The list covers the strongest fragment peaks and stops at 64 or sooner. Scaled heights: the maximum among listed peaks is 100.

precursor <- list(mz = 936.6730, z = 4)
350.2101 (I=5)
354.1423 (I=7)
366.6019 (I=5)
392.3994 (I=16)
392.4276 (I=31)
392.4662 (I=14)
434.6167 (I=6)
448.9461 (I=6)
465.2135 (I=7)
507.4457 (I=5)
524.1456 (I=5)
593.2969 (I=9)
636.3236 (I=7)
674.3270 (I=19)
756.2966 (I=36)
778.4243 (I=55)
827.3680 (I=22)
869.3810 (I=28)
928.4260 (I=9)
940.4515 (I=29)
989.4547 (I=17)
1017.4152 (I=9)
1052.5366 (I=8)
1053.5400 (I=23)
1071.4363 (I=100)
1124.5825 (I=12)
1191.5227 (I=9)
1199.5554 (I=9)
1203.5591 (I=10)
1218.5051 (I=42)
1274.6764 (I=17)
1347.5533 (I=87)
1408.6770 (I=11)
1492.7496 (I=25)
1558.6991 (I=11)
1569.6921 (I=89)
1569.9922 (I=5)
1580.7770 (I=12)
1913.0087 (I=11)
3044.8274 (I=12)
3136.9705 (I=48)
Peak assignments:
636.3236 → y(5)
989.4547 → y(8)
756.2966 → b(7)
869.3810 → b(8)
1071.4363 → b(10)
1218.5051 → b(11)
1347.5533 → b(12)
354.1423 → int(THD)
Hits:
- TN[Ammonia-loss]GFTHDLSDFEPSVSSEQTNHDLLTHDMNLMK - 0.35

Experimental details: Organism of origin: Schistosoma mansoni. Sample conditions: material: esophageal fragment; time: adult, 45 days after mouse infection. Digestion enzyme: trypsin.